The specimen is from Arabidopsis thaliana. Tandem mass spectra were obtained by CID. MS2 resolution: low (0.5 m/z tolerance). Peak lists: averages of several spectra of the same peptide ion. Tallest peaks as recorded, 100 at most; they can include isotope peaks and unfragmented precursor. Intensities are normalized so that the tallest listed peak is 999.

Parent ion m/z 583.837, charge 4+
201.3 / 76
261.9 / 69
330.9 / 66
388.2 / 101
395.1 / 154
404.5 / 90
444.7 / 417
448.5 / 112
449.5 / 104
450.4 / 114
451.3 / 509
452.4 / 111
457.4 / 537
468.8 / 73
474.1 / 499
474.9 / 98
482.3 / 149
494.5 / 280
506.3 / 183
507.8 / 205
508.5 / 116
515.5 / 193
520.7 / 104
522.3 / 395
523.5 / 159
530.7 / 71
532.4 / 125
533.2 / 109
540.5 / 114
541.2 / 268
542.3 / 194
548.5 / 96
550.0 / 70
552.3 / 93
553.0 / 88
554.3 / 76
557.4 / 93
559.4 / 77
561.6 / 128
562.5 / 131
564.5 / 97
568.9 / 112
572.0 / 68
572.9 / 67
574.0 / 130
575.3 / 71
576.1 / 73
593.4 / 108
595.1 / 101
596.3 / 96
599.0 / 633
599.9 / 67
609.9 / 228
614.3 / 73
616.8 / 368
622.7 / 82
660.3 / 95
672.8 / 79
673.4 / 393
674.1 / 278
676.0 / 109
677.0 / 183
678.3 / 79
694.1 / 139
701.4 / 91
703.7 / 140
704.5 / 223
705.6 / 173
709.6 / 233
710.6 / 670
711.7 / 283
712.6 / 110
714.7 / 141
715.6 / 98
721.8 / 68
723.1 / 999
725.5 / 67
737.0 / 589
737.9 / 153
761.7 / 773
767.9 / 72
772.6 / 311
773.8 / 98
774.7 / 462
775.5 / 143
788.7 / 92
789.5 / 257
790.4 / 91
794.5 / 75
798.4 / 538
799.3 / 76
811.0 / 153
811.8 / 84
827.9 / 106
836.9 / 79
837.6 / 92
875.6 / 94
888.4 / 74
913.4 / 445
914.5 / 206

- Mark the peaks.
  451.3 = y1 +K[+304.2054], 614.3 = y2 +Y, 701.4 = y3 +S, 913.4 = y5 +PD, 457.4 = y5²⁺, 673.4 = y6²⁺ +K[+304.2054], 723.1 = y7²⁺ +V, 772.6 = y8²⁺ +V, 836.9 = y9²⁺ +E, 506.3 = b2 +[+304.2054]-SN, 660.3 = b4 +PG, 789.5 = b5 +E, 888.4 = b6 +V, 444.7 = b6²⁺, 494.5 = b7²⁺ +V, 710.6 = b8²⁺ +K[+304.2054], 452.4 = y1 M+1, 790.4 = b5 M+1, 914.5 = y5 M+1

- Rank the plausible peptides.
  [+304.2054]-SNPGEVVK[+304.2054]PDSYK[+304.2054]
Certainty: confident, 99%
Lower-ranked matches: n/a

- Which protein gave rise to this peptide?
  Chaperone protein dnaJ 3 (ATJ3, Q94AW8), residues 303 to 315.

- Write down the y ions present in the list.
  y1, y2, y3, y5, y6, y7, y8 and y9.